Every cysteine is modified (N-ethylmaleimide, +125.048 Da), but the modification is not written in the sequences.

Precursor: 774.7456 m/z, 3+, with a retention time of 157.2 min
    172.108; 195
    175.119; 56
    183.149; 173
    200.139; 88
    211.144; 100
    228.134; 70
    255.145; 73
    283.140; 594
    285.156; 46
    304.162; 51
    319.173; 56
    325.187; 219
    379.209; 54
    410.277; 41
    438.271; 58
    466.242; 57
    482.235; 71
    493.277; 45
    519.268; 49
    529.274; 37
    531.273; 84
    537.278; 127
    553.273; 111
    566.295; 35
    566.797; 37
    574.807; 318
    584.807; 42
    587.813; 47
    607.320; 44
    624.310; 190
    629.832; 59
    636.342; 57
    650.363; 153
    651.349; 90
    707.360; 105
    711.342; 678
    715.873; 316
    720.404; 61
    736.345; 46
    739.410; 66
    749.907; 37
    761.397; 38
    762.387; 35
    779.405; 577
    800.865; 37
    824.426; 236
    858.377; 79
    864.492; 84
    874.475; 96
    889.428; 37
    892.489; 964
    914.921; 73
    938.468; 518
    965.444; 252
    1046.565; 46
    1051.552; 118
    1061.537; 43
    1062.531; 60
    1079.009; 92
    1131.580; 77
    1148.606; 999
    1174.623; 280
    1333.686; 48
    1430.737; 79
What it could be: {"IQHSAIEIPGQPLNISAAYSGR": "99%"}
Theoretical neutral mass: 2321.2128 Da
Intensity explained: 84%
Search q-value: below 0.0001
Source protein: Uncharacterized protein DmX (Rbcn-3A, Q24593)
Protein positions: 1242-1263
Taxon: Drosophila melanogaster
Precursor neutral mass: 2321.215 Da
Ions assigned: y1+ = 175.119 | int(IP-CO) = 183.149 | int(LN-CO) = 200.139 | int(IP) = 211.144 | int(LN) = 228.134 | int(PGQ) = 283.140 | y3+ = 319.173 | int(PLN) = 325.187 | b3+ = 379.209 | int(PLNI) = 438.271 | b4+ = 466.242 | y4+ = 482.235 | int(PGQPL) = 493.277 | b5-H2O+ = 519.268 | b5+ = 537.278 | y5+ = 553.273 | y11-NH3++ = 566.295 | y11-NH3++ iso1 = 566.797 | y11++ = 574.807 | b11++ = 587.813 | int(PGQPLN) = 607.320 | y6+ = 624.310 | y12-H2O++ = 629.832 | b12++ = 636.342 | b6+ = 650.363 | y14-NH3++ = 707.360 | y7+ = 711.342 | y14++ = 715.873 | b14++ = 749.907 | b7-H2O+ = 761.397 | b7+ = 779.405 | y8+ = 824.426 | a8+ = 864.492 | b8-H2O+ = 874.475 | b8+ = 892.489 | y9+ = 938.468 | b10+ = 1046.565 | y10+ = 1051.552 | y11-NH3+ = 1131.580 | y11+ = 1148.606 | b11+ = 1174.623 | y13+ = 1333.686 | y14+ = 1430.737

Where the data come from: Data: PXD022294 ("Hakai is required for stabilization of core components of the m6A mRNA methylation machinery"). The material is from Drosophila melanogaster. Recorded for this sample: strain: S2R+; material: cells; genotype: control knockdown (lacZ dsRNA). The proteins underwent trypsin digestion. Instrument: Q Exactive Plus (fragmentation by HCD).